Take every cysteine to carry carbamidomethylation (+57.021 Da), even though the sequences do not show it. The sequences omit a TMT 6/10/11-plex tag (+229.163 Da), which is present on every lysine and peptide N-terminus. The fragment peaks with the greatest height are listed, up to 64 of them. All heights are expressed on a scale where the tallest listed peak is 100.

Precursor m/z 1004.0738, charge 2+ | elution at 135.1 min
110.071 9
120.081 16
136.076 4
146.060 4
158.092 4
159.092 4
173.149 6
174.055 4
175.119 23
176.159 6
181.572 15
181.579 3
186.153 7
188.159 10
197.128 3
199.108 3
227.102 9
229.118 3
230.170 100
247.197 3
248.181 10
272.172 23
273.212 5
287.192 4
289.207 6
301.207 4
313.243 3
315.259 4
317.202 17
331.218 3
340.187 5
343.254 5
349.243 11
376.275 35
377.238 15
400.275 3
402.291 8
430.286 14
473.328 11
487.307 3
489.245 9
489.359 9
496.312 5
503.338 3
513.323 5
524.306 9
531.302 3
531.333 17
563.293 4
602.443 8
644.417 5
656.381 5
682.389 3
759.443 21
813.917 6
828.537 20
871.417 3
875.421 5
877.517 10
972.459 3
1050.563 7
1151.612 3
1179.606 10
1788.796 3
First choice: SLTLDTW[+3.9949]EPELLK
Match confidence: 90%
Formula: C86[13C]8H153N17[15N]2O28
Theoretical neutral mass: 2006.1342 Da
Precursor error: -0.6 ppm
Bonds covered: 10 of 12
Taxon: Mus musculus
Precursor neutral mass: 2006.133 Da
Residues whose order the peaks leave open: T6-W7, P9-E10
Annotation:
110.071 9 ?
120.081 16 ?
136.076 4 ?
146.060 4 ?
158.092 4 ?
159.092 4 imm W
173.149 6 ?
174.055 4 ?
175.119 23 ?
176.159 6 ?
181.572 15 ?
181.579 3 ?
186.153 7 ?
188.159 10 ?
197.128 3 ?
199.108 3 ?
227.102 9 ?
229.118 3 ?
230.170 100 cleaved tag
247.197 3 ?
248.181 10 ?
272.172 23 ?
273.212 5 ?
287.192 4 ?
289.207 6 a(1)
301.207 4 ?
313.243 3 ?
315.259 4 ?
317.202 17 b(1)
331.218 3 ?
340.187 5 internal PEL
343.254 5 ?
349.243 11 ?
376.275 35 y(1)
377.238 15 ?
400.275 3 ?
402.291 8 a(2)
430.286 14 b(2)
473.328 11 ?
487.307 3 ?
489.245 9 ?
489.359 9 y(2)
496.312 5 ?
503.338 3 a(3)
513.323 5 b(3)-H2O
524.306 9 ?
531.302 3 ?
531.333 17 b(3)
563.293 4 ?
602.443 8 y(3)
644.417 5 b(4)
656.381 5 ?
682.389 3 ?
759.443 21 b(5)
813.917 6 ?
828.537 20 y(5)
871.417 3 ?
875.421 5 ?
877.517 10 ?
972.459 3 ?
1050.563 7 b(7)
1151.612 3 a(8)
1179.606 10 b(8)
1788.796 3 ?

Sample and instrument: organism=Mus musculus. Digestion protease: trypsin. Setup: Orbitrap Eclipse, HCD.